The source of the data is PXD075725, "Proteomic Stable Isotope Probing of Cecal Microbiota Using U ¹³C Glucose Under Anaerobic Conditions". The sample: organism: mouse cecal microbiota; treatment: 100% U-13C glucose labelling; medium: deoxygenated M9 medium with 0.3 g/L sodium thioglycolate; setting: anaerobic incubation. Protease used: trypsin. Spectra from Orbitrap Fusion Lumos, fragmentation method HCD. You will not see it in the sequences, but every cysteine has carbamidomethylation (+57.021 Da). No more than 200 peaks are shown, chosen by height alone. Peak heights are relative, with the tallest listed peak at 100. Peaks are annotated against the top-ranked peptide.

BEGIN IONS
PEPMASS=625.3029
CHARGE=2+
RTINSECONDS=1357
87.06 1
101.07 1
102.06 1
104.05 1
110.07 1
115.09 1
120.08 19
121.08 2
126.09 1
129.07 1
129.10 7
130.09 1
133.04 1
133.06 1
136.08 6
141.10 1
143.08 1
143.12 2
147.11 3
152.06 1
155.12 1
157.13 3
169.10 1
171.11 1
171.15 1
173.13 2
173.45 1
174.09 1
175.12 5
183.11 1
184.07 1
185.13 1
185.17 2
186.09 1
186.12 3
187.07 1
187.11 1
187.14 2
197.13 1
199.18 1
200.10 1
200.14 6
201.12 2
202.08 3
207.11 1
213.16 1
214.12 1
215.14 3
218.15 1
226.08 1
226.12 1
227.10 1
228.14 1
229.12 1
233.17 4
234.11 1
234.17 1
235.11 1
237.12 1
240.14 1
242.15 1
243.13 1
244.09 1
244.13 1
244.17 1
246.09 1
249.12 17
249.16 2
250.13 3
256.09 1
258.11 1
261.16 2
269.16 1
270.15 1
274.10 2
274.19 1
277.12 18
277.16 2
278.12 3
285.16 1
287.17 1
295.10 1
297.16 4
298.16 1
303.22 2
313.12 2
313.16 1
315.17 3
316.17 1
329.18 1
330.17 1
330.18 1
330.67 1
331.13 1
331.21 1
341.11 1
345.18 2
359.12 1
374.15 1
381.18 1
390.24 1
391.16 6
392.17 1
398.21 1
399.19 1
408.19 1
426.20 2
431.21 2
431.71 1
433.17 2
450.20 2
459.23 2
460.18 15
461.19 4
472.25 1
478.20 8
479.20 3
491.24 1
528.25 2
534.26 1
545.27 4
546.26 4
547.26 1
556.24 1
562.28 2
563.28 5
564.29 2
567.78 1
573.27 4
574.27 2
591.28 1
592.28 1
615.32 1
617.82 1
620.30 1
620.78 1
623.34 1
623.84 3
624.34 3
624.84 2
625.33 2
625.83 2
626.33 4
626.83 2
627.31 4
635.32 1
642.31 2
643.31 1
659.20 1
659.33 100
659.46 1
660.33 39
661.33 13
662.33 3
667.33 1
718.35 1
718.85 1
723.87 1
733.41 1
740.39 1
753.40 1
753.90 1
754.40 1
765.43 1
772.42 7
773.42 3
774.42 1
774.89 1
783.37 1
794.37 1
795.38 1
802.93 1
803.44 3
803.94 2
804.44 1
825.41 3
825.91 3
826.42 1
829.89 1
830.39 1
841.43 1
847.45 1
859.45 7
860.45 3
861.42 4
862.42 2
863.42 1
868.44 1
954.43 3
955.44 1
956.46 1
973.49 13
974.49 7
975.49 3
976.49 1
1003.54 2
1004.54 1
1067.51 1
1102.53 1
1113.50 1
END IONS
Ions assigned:
m/z 175.12: y1
m/z 274.19: y2
m/z 331.21: y3
m/z 491.24: y4
m/z 562.28: y5
m/z 659.33: y6
m/z 330.17: y6++
m/z 772.42: y7
m/z 859.45: y8
m/z 973.49: y9
m/z 1102.53: y10
m/z 277.12: b2
m/z 391.16: b3
m/z 478.20: b4
m/z 591.28: b5
m/z 642.31: y6-NH3
m/z 841.43: y8-H2O
m/z 956.46: y9-NH3
m/z 460.18: b4-H2O
m/z 573.27: b5-H2O
m/z 249.12: a2
m/z 450.20: a4
m/z 563.28: a5
m/z 141.10: int PA-CO
m/z 169.10: int PA
m/z 173.13: int SI-CO
m/z 174.09: int NS-CO
m/z 183.11: int SI-H2O
m/z 184.07: int NS-H2O
m/z 201.12: int SI
m/z 202.08: int NS
m/z 226.08: int EN-H2O
m/z 244.09: int EN
m/z 297.16: int NSI-H2O
m/z 313.12: int ENS-H2O
m/z 315.17: int NSI
m/z 331.13: int ENS
m/z 87.06: imm(N)
m/z 102.06: imm(E)
m/z 120.08: imm(F)
m/z 133.04: imm(C(cam))
m/z 121.08: imm(F) 13C
m/z 250.13: a2 13C
m/z 278.12: b2 13C
m/z 298.16: int NSI-H2O 13C
m/z 316.17: int NSI 13C
m/z 330.67: y6++ 13C
m/z 392.17: b3 13C
m/z 461.19: b4-H2O 13C
m/z 479.20: b4 13C
m/z 564.29: a5 13C
m/z 574.27: b5-H2O 13C
m/z 592.28: b5 13C
m/z 643.31: y6-NH3 13C
m/z 660.33: y6 13C
m/z 661.33: y6 13C2
m/z 662.33: y6 13C3
m/z 773.42: y7 13C
m/z 774.42: y7 13C2
m/z 860.45: y8 13C
m/z 974.49: y9 13C
m/z 975.49: y9 13C2
m/z 976.49: y9 13C3
First choice: FENSIPACGVR
Reliability: 99%
PTMs: only the fixed ones; Elemental formula: C53H84N16O17S; Monoisotopic mass: 1248.5921 Da; Matched intensity: 65%; Neutral mass: 1248.591 Da; Order taken from the database: none